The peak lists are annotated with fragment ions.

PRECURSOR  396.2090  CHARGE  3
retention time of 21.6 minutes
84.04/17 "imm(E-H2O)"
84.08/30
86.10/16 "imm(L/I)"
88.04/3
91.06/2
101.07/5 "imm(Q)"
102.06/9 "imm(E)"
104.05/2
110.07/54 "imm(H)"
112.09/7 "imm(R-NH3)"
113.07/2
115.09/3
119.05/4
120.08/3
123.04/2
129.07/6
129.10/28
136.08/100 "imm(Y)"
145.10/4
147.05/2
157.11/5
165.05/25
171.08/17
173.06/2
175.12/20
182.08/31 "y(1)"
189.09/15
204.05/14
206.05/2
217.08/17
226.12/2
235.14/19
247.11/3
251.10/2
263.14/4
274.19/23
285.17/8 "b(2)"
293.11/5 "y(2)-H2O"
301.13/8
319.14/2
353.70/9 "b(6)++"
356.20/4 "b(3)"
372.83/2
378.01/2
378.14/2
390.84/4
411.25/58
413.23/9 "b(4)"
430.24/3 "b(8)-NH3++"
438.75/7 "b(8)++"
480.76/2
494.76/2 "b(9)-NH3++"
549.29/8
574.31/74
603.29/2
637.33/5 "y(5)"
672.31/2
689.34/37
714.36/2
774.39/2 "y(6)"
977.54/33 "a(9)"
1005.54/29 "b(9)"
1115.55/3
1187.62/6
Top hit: RQAGHRIGEY
Reliability: very high, 99%
Modifications: none
Explained intensity: 43%
Backbone bonds with an ion: 7 of 9
Protein's organism: Homo sapiens

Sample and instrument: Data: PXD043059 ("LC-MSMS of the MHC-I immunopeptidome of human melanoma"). The sample originates from Homo sapiens. Digestion: none; peptides measured without protease treatment. Measured on orbitrap.